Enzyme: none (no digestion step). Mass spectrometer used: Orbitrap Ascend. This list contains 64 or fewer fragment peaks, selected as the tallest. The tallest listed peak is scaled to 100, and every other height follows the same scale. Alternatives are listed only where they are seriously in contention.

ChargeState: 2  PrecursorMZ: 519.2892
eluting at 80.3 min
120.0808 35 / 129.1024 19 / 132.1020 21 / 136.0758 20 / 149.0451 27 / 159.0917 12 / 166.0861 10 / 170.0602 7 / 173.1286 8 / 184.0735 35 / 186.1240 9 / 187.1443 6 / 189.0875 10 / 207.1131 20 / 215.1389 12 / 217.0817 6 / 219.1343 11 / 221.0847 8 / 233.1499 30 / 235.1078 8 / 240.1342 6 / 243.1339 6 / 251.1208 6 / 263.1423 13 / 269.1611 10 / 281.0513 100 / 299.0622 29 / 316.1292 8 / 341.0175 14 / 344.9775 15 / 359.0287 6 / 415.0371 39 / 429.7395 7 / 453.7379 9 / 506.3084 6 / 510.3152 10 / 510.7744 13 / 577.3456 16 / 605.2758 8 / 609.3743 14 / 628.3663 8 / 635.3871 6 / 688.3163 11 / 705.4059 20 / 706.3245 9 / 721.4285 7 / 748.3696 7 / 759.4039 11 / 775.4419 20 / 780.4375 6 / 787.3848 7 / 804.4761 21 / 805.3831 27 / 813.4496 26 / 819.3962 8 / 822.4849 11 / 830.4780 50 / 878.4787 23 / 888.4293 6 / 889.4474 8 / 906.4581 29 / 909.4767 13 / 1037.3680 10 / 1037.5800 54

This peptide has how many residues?
Residues: 8.

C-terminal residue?
Residue: leucine or isoleucine (L/I).

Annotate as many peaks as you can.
[(132.1020, "y1 +L"), (263.1423, "y2 +M"), (780.4375, "y6"), (909.4767, "y7 +E"), (628.3663, "b5"), (775.4419, "b6 +F"), (906.4581, "b7 +M"), (453.7379, "b7++"), (240.1342, "b2-H2O"), (889.4474, "b7-NH3"), (878.4787, "a7"), (510.7744, "precursor-NH3++"), (120.0808, "immonium F")]

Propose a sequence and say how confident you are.
KEKLEFML (0.99)

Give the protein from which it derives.
Fos-related antigen 2 (FOSL2, P15408), residues 177 to 184.

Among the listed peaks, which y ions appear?
y1, y2, y6 and y7.

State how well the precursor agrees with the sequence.
Using the theoretical m/z of 519.2886, one obtains an error of +1.1 ppm.

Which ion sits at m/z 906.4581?
m/z 906.4581 is labelled b7, which refers to the first 7 residues (KEKLEFM), charge 1+.